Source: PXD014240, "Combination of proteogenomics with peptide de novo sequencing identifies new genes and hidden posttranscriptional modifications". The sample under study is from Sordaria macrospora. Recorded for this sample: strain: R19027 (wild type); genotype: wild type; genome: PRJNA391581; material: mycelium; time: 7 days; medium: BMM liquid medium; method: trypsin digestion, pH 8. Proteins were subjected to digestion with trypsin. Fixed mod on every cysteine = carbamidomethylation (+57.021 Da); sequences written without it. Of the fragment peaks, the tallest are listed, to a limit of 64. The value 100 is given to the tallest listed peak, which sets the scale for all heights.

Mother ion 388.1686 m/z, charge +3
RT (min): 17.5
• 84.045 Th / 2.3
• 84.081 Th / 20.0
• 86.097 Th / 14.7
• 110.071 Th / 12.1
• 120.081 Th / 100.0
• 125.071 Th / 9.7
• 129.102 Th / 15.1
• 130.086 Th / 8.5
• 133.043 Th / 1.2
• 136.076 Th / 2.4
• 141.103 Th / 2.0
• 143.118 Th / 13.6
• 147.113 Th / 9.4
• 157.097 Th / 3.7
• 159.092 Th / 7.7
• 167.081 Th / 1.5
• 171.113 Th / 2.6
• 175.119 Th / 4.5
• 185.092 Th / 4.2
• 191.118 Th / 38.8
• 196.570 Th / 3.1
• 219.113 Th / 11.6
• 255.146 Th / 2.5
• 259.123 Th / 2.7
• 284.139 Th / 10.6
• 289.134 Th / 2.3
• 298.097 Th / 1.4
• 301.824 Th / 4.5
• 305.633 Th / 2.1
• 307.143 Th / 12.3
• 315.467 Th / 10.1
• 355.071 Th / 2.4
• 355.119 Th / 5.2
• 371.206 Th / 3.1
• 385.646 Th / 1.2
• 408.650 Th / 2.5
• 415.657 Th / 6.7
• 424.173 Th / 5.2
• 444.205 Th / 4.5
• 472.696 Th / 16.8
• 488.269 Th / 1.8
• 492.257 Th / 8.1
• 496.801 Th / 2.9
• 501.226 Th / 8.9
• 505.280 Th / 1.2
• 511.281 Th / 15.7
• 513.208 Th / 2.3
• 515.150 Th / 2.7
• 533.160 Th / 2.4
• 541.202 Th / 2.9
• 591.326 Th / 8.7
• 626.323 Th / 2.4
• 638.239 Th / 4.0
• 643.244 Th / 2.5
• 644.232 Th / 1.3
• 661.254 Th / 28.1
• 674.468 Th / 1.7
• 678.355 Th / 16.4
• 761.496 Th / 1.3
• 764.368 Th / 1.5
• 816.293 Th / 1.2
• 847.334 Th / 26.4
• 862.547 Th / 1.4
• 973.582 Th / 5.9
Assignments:
y1 +K: 147.11
y2 +C: 307.14
y3 +H: 444.21
y4 +G: 501.23
y5 +C: 661.25
y6 +W: 847.33
y6^2: 424.17
y7^2 +P: 472.70
y7^3: 315.47
b2 +FA: 219.11
y1-H2O: 129.10
y1-NH3: 130.09
y2-H2O: 289.13
y5-NH3: 644.23
y6-NH3^2: 415.66
a2: 191.12
PW internal: 284.14
HC internal: 298.10
CGH internal: 355.12
CGHC internal: 515.15
WCGH internal: 541.20
immonium K-NH3: 84.08
immonium H: 110.07
immonium F: 120.08
immonium C(cam): 133.04
immonium W: 159.09
Top hit: FAPWCGHCK
Conf.: 99%
Modified residues: only the fixed ones; Mass error: -0.7 ppm; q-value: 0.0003; Observed mass: 1161.484 Da; Specificity: one end was not made by the enzyme